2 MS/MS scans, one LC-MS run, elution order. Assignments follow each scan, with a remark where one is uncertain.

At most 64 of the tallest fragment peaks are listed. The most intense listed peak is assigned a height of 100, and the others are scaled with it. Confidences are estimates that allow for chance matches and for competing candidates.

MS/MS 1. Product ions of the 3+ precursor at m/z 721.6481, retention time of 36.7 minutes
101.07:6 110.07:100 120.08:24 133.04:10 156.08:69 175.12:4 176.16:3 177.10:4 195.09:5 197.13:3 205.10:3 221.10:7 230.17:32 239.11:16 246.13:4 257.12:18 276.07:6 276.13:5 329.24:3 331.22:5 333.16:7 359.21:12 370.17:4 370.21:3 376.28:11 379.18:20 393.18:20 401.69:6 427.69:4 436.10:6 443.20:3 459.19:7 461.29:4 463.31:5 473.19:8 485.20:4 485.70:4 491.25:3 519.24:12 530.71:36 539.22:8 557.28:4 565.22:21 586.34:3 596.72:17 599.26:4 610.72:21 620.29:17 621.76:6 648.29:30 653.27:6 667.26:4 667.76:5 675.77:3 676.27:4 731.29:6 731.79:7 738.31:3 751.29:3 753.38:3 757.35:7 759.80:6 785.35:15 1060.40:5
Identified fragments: no assignments
First choice: no reliable match

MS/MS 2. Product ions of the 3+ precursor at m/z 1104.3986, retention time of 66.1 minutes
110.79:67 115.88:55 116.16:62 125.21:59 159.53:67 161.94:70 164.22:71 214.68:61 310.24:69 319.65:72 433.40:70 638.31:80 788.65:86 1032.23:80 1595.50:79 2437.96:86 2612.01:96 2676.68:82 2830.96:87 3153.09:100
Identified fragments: no assignments
First choice: no reliable match

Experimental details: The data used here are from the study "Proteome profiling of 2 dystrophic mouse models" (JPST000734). Sample origin: Mus musculus. Sample conditions: strain: C57BL/6 background; material: tibialis anterior muscle; health: mixed: healthy and Duchenne muscular dystrophy models; time: 80 weeks of age; multiplexed genotypes: wild type, mdx, mdx52 (3 mice each); fraction: IEF fraction 49. Enzymatic digestion was performed using trypsin. Run on Q Exactive, fragmented with HCD.